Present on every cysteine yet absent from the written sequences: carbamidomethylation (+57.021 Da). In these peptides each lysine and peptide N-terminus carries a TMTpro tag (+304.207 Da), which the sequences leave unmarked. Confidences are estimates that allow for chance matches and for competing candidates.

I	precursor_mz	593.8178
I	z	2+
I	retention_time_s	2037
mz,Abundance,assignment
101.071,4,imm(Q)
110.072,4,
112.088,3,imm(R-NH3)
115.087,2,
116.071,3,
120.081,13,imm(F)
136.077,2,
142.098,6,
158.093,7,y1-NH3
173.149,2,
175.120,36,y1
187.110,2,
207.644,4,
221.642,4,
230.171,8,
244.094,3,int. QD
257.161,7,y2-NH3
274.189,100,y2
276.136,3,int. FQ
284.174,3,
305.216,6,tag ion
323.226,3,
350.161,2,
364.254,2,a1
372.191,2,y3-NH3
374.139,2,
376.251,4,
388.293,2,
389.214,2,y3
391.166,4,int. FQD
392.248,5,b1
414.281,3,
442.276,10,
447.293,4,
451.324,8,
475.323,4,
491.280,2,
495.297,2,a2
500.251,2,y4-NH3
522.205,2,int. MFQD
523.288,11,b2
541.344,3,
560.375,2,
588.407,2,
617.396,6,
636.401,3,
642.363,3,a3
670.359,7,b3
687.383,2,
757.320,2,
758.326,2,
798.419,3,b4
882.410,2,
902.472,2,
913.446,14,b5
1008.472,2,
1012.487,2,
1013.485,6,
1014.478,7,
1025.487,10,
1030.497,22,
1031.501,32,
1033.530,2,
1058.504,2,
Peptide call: SMFQDVR (0.99)
Chemical formula: C45[13C]7H84N12[15N]2O15S | Monoisotopic mass: 1185.6137 Da | Precursor mass error: +6.2 ppm | Matched intensity: 55% | Cleavages seen: 6 of 6 | From protein: Cytosolic purine 5'-nucleotidase (Nt5c2, Q3V1L4) | Protein positions: 196-202 | Precursor neutral mass: 1185.621 Da

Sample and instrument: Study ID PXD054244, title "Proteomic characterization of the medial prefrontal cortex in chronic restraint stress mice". Species of origin: Mus musculus. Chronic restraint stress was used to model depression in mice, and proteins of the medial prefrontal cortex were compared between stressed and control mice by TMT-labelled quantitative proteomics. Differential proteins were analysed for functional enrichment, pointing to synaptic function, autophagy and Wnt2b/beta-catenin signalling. The sample: material: medial prefrontal cortex. Digest: trypsin. Instrument: Orbitrap Fusion Lumos.